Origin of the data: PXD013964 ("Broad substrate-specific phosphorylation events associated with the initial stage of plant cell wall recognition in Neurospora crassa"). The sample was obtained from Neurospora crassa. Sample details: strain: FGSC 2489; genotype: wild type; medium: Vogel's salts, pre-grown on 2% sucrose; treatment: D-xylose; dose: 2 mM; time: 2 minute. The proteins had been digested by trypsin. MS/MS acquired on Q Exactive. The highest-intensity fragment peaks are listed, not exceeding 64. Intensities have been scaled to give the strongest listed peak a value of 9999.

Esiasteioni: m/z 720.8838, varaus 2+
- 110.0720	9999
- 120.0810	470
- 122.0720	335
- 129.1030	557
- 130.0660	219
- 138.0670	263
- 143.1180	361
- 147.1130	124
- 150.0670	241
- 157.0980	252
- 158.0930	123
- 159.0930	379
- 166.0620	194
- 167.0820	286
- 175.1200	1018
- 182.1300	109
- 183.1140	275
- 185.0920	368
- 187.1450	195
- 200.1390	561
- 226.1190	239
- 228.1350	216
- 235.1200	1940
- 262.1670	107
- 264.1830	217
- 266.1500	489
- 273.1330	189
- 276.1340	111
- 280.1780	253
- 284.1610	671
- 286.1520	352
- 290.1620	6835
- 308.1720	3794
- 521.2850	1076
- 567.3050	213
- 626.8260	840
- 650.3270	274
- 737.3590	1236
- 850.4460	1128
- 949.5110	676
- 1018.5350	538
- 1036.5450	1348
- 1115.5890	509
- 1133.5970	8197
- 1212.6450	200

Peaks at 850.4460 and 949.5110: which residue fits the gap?
Gap: 99.0650 | Match: valine (V) | Residue mass: 99.0684

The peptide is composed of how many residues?
13 residues in total.

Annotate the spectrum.
175.1200 [y(1) +R], 521.2850 [y(4) +AFQ], 650.3270 [y(5) +E], 737.3590 [y(6) +S], 850.4460 [y(7) +I], 949.5110 [y(8) +V], 1036.5450 [y(9) +S], 1133.5970 [y(10) +P], 567.3050 [y(10)²⁺], 308.1720 [b(3) +GIH], 158.0930 [y(1)-NH3], 286.1520 [y(2)-NH3], 1018.5350 [y(9)-H2O], 1115.5890 [y(10)-H2O], 626.8260 [y(11)-H2O²⁺], 290.1620 [b(3)-H2O], 143.1180 [a(2)], 280.1780 [a(3)], 157.0980 [internal PS-CO], 167.0820 [internal PS-H2O], 185.0920 [internal PS], 235.1200 [internal HP], 266.1500 [internal PSV-H2O], 276.1340 [internal FQ], 284.1610 [internal PSV], 110.0720 [imm(H)], 120.0810 [imm(F)]

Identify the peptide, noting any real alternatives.
GIHPSVISEAFQR
Conf.: secure
Other candidates: -

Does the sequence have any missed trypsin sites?
None were missed.

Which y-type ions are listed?
y1, y4, y5, y6, y7, y8, y9 and y10.